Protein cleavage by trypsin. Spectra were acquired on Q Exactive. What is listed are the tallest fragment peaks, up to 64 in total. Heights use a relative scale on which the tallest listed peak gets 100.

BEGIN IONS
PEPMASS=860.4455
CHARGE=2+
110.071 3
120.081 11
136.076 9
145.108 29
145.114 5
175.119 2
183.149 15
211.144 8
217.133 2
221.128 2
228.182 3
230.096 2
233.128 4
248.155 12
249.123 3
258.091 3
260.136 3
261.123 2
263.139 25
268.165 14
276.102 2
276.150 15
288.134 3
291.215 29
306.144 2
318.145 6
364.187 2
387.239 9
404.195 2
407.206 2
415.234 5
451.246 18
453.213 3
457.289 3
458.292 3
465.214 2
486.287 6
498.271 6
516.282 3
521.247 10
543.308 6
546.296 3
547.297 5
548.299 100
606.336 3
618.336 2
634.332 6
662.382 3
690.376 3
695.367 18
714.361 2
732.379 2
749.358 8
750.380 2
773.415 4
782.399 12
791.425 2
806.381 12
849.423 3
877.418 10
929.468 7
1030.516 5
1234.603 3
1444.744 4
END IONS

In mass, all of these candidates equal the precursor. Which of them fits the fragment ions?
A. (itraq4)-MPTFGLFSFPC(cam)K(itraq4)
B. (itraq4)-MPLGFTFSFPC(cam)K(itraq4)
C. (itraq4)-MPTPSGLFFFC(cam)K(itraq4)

The answer is (itraq4)-MPLGFTFSFPC(cam)K(itraq4), option B. Compare the matched b and y ions: 9 for A, 14 for B and 4 for C.

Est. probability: 99%
Interpreted peaks:
immonium F 120.081
cleaved tag 145.108
internal-PL-CO 183.149
internal-PL 211.144
internal-FT-CO 221.128
internal-PC(cam)-CO 230.096
a1 248.155
internal-FT 249.123
internal-PC(cam) 258.091
internal-PLG 268.165
b1 276.150
internal-GFT-H2O 288.134
y1 291.215
internal-GFT 306.144
internal-PLGF 415.234
y2 451.246
internal-GFTF 453.213
a3 458.292
b3 486.287
internal-PLGFT 516.282
b4 543.308
y3 548.299
a5 662.382
b5 690.376
y4 695.367
y11-NH3^2+ 714.361
b6-H2O 773.415
y5 782.399
b6 791.425
y6 929.468
y7 1030.516
y9 1234.603
y11 1444.744